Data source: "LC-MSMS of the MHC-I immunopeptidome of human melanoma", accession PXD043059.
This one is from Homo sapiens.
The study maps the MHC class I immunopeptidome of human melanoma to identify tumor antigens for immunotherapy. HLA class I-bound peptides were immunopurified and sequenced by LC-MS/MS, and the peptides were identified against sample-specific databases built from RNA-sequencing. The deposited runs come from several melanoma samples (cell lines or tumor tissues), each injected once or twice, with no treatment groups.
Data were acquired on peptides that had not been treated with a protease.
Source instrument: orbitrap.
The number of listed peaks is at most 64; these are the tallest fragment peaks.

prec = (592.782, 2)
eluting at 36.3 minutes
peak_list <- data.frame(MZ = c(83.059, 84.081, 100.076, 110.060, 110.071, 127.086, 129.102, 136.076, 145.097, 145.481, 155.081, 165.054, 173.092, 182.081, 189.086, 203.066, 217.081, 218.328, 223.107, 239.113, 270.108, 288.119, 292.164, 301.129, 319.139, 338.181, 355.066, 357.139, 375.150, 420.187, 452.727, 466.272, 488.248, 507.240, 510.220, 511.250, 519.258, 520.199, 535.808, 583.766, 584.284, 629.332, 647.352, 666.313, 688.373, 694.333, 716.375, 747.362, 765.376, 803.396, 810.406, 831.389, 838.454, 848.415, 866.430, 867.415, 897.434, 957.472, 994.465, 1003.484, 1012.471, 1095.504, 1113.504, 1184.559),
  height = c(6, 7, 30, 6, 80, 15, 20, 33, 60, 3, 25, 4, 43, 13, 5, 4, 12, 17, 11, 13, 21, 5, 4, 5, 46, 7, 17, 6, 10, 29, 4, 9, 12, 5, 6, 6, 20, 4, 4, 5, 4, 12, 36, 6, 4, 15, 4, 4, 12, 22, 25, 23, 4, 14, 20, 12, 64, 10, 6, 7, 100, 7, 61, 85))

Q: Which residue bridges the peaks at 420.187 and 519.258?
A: The residue mass of valine (V) is 99.068, which matches the gap of 99.071.

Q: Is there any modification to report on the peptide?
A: No modifications to list.

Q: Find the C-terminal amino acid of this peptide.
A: Tyrosine, i.e. Y.

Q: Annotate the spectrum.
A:
182.081 → y1 +Y
319.139 → y2 +H
420.187 → y3 +T
519.258 → y4 +V
647.352 → y5 +K
810.406 → y6 +Y
1012.471 → y8 +DS
173.092 → b2 +AT
288.119 → b3 +D
375.150 → b4 +S
666.313 → b6 +YK
765.376 → b7 +V
866.430 → b8 +T
1003.484 → b9 +H
301.129 → y2-H2O
994.465 → y8-H2O
1095.504 → y9-H2O
155.081 → b2-H2O
270.108 → b3-H2O
357.139 → b4-H2O
520.199 → b5-H2O
747.362 → b7-H2O
848.415 → b8-H2O
145.097 → a2
1184.559 → parent
189.086 → internal TD-CO
203.066 → internal DS
217.081 → internal TD
239.113 → internal TH
292.164 → internal YK
338.181 → internal VTH
84.081 → Imm-K-NH3
110.071 → Imm-H
136.076 → Imm-Y

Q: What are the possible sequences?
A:
1. ATDSYKVTHY: 99%

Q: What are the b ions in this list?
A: b2, b3, b4, b6, b7, b8 and b9.

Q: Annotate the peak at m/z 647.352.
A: Ion y5 is the peak at m/z 647.352: the last 5 residues (KVTHY), charge 1+.

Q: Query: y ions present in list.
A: y1, y2, y3, y4, y5, y6 and y8.

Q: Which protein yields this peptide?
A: Nicotinamide phosphoribosyltransferase (NAMPT, P43490), residues 14 to 23.